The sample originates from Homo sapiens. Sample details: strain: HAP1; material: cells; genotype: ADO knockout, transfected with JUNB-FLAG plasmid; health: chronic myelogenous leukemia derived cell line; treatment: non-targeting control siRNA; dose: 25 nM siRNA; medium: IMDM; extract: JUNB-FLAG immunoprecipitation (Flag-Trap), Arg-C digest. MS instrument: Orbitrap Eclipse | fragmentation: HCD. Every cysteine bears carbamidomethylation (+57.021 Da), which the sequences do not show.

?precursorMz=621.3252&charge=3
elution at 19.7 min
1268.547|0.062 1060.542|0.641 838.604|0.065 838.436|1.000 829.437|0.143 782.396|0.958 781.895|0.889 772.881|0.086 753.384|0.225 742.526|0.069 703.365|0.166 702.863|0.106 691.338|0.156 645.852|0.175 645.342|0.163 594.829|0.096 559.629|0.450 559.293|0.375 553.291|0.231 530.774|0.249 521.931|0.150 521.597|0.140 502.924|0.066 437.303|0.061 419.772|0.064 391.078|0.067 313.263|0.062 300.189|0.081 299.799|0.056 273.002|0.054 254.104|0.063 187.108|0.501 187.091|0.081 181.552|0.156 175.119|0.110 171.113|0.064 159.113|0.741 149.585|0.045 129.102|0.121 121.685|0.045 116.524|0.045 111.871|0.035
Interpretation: SVLGTDTKPGSKAGSSVDR
Conf.: near certain
Theoretical neutral mass: 1860.9541 Da
Mass error: -0.2 ppm
Matched intensity: 81%
Bond coverage: 8 of 18
Protein: Lysine-specific demethylase 3B (KDM3B, Q7LBC6)
Position in protein: 573-591
Protein's organism: Homo sapiens
Peaks accounted for: a2 = 159.113; internal-LG = 171.113; y1 = 175.119; b2 = 187.108; b3 = 300.189; y16+++ = 521.597; y16+++ 13C = 521.931; y11++ = 530.774; y17+++ = 559.293; y17+++ 13C = 559.629; y13++ = 645.342; y7 = 691.338; y14++ = 702.863; y14++ 13C = 703.365; y15++ = 753.384; y16-H2O++ = 772.881; y16++ = 781.895; y16++ 13C = 782.396; y17-H2O++ = 829.437; y17++ = 838.436; y11 = 1060.542